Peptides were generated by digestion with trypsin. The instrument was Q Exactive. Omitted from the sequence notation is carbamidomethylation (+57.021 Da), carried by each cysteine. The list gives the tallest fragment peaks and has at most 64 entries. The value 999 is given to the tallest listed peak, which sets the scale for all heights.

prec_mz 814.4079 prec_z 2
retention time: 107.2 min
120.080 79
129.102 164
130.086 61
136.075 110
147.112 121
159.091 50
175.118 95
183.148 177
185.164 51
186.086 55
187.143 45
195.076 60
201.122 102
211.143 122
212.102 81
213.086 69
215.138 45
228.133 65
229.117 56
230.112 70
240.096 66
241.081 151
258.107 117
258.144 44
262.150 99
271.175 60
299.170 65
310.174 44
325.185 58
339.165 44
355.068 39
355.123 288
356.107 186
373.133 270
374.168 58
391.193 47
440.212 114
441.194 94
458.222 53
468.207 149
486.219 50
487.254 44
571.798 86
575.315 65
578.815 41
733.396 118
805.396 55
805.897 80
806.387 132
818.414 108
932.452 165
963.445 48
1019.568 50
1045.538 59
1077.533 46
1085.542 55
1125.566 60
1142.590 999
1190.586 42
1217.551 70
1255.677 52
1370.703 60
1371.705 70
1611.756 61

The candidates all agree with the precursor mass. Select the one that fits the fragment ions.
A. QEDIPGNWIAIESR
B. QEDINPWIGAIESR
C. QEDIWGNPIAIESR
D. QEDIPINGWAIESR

D, which is QEDIPINGWAIESR. Matches (b and y ions) = 12 for A, 11 for B, 11 for C and 14 for D.

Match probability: 99%
Annotation:
- 1142.590: y10
- 355.123: b3-18
- 373.133: b3
- 356.107: b3-17
- 183.148: internal-IP-28
- 932.452: y8
- 241.081: b2-17
- 468.207: b4-18
- 211.143: internal-IP
- 258.107: b2
- 818.414: y7
- 201.122: internal-DI-28
- 262.150: y2
- 175.118: y1
- 571.798: y10^2+
- 805.897: parent-17^2+
- 1371.705: y12 iso1
- 230.112: a2
- 240.096: b2-18
- 575.315: y5
- 228.133: internal-IN
- 1125.566: y10-17
- 1370.703: y12
- 1045.538: y9
- 325.185: internal-PIN
- 374.168: y3-17
- 229.117: internal-DI
- 805.396: parent-18^2+
- 458.222: y8-17^2+
- 1255.677: y11
- 486.219: b4
- 159.091: imm(W)
- 391.193: y3
- 487.254: y4-17